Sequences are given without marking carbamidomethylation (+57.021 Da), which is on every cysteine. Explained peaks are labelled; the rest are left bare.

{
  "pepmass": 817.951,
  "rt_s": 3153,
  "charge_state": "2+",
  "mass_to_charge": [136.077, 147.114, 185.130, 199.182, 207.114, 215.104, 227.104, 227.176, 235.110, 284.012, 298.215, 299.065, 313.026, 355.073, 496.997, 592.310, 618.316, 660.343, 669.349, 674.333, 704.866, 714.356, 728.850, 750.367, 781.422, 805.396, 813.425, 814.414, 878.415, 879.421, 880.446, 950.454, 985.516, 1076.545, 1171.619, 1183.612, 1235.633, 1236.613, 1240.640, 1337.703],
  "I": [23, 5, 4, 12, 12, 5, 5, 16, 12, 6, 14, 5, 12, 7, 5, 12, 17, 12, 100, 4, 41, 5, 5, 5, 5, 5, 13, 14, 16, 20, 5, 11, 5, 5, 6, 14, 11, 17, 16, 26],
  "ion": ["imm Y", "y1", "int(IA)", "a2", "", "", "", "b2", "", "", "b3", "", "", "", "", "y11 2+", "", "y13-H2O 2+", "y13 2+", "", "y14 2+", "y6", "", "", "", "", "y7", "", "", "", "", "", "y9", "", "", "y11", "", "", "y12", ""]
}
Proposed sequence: LIAPGPTTAVSYMSVK (0.99)
Chemical formula: C74H123N17O22S
Calculated monoisotopic mass: 1633.8749 Da
Taxon: Homo sapiens
Measured neutral mass: 1633.887 Da
Order not shown by the fragments: P6-T7, T8-A9, S11-V15

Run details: Species sampled: Homo sapiens. Peptides were fragmented with HCD.